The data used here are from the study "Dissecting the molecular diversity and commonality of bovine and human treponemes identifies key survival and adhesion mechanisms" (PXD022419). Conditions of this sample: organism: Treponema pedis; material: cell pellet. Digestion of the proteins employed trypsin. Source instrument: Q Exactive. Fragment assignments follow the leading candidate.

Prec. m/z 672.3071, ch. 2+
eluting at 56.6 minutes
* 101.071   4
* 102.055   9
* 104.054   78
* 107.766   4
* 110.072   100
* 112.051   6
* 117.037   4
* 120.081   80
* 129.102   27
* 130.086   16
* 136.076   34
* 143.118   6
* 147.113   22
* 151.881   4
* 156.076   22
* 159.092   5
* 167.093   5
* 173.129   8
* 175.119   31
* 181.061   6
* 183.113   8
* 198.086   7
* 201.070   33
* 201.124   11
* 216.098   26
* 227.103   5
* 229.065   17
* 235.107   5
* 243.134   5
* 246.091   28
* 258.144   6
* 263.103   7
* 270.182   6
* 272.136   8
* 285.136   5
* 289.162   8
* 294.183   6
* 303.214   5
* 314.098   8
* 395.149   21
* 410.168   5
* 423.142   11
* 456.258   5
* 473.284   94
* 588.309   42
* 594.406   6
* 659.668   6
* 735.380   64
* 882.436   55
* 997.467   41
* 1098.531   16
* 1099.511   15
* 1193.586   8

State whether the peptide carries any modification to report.
None to report.

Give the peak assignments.
y1	175.12
y2	289.16
y4	473.28
y5	588.31
y6	735.38
y8	997.47
y9	1098.53
b2	246.09
y2-NH3	272.14
y4-NH3	456.26
b2-NH3	229.07
NT-H2O internal	198.09
NT internal	216.10
DF-CO internal	235.11
DF internal	263.10
DFF internal	410.17
imm M	104.05
imm F	120.08

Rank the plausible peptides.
{"MNTDFFDALNR": "99%"}

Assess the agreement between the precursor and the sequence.
The theoretical m/z is 672.3061, which gives an error of +1.5 ppm.